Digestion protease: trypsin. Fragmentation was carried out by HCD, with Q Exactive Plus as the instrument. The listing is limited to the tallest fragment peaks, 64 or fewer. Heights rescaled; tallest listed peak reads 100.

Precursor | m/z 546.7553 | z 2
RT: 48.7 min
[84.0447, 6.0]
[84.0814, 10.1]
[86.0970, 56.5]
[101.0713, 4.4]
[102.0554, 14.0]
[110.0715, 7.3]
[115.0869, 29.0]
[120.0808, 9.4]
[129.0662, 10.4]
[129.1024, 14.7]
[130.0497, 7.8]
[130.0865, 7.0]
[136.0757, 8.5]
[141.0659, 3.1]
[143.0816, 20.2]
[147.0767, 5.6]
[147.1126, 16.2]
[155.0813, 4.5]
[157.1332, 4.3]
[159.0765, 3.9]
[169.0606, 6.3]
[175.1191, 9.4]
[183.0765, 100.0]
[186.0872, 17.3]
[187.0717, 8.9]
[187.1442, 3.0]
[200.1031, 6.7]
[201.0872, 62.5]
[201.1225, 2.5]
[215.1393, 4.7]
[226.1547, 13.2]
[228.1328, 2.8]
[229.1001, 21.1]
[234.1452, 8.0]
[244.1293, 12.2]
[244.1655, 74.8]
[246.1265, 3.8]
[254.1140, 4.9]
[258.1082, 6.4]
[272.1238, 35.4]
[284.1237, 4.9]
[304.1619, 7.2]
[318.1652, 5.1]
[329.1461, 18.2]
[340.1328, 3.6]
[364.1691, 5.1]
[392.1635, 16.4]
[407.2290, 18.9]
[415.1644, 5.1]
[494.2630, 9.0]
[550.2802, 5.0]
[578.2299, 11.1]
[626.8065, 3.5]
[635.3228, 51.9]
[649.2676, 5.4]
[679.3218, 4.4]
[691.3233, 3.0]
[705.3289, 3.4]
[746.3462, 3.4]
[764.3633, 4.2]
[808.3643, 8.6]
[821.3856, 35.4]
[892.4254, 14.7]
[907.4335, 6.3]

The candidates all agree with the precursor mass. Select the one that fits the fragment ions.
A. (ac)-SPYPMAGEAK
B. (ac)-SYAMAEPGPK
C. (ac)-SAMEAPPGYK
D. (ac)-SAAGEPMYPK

The answer is D. Matched fragment ions of the b and y series: 2 for A, 3 for B, 4 for C and 12 for D.

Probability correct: 99%
Annotation:
84.0447 → E-H2O immonium
84.0814 → K-NH3 immonium
101.0713 → internal-AG-CO
102.0554 → a1
115.0869 → internal-AA-CO
129.0662 → internal-AG
129.1024 → y1-H2O
130.0497 → b1
130.0865 → y1-NH3
136.0757 → Y immonium
143.0816 → internal-AA
147.1126 → y1
159.0765 → internal-GE-CO
169.0606 → internal-GE-H2O
183.0765 → b2-H2O
187.0717 → internal-GE
200.1031 → internal-AAG
201.0872 → b2
226.1547 → y2-H2O
229.1001 → internal-PM
244.1293 → a3
244.1655 → y2
254.1140 → b3-H2O
258.1082 → internal-AGE
272.1238 → b3
284.1237 → internal-GEP
318.1652 → y5^2
329.1461 → b4
392.1635 → internal-PMY
407.2290 → y3
415.1644 → internal-GEPM
635.3228 → y5
764.3633 → y6
821.3856 → y7
892.4254 → y8